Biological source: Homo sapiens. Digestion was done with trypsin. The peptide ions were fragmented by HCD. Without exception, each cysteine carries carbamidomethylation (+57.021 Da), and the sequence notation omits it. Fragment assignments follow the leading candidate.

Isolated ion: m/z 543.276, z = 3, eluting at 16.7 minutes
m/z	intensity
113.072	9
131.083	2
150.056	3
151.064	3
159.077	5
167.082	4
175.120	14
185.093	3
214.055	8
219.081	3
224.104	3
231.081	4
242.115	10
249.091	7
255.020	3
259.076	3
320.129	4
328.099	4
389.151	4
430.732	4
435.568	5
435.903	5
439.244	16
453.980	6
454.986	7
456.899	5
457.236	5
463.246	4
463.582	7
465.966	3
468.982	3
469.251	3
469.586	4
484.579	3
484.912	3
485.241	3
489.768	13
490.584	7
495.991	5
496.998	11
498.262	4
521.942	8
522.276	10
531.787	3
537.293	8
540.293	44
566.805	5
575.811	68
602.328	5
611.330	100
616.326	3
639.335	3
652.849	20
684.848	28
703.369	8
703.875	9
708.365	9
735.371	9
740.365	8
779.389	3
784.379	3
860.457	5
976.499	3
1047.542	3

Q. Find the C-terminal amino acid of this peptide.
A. Arginine, i.e. R.

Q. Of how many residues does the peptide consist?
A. The peptide is 16 residues long.

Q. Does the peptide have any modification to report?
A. Yes, it bears oxidation on M4.

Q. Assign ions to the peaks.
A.
m/z 175.120: y1
m/z 537.293: y5
m/z 439.244: y8++
m/z 489.768: y9++
m/z 540.293: y10++
m/z 575.811: y11++
m/z 611.330: y12++
m/z 684.848: y13++
m/z 456.899: y13+++
m/z 735.371: y14++
m/z 490.584: y14+++
m/z 159.077: b2
m/z 860.457: y8-NH3
m/z 430.732: y8-NH3++
m/z 566.805: y11-H2O++
m/z 602.328: y12-H2O++
m/z 652.849: y13-CH4SO++
m/z 703.369: y14-CH4SO++
m/z 242.115: b3-H2O
m/z 389.151: b4-H2O
m/z 485.241: b6-CH4SO
m/z 131.083: a2
m/z 521.942: precursor-CH4SO+++
m/z 167.082: internal-PS-H2O
m/z 185.093: internal-PS
m/z 219.081: internal-M[Oxidation]A
m/z 231.081: internal-TM[Oxidation]-H2O
m/z 249.091: internal-TM[Oxidation]
m/z 320.129: internal-TM[Oxidation]A
m/z 457.236: y13+++ isotope
m/z 522.276: precursor-CH4SO+++ isotope
m/z 703.875: y14-CH4SO++ isotope

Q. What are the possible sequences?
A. ASTM[Oxidation]AATTPSRPAGHR
Confidence in the match: 99%
Other candidates: nothing close